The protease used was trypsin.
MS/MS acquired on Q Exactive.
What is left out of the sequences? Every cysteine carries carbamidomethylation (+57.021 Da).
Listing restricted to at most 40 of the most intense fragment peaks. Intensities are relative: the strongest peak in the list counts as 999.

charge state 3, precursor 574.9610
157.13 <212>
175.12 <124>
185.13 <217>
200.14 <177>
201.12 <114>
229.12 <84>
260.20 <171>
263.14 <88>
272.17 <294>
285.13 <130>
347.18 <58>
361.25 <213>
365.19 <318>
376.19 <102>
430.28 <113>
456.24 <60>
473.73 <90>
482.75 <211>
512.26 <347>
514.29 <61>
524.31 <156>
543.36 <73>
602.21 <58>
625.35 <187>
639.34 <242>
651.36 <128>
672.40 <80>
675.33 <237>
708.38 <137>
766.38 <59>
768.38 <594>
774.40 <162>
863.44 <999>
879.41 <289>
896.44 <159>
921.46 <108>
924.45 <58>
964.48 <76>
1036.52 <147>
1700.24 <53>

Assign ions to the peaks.
260.20 = y2 +LK, 361.25 = y3 +T, 524.31 = y4 +Y, 639.34 = y5 +D, 768.38 = y6 +E, 896.44 = y7 +Q, 365.19 = b3 +NLH, 512.26 = b4 +F, 625.35 = b5 +L, 879.41 = y7-NH3, 347.18 = b3-H2O, 708.38 = b6-H2O, 200.14 = a2, 285.13 = int. HF

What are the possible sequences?
NLHFLTTQEDYTLK (0.99)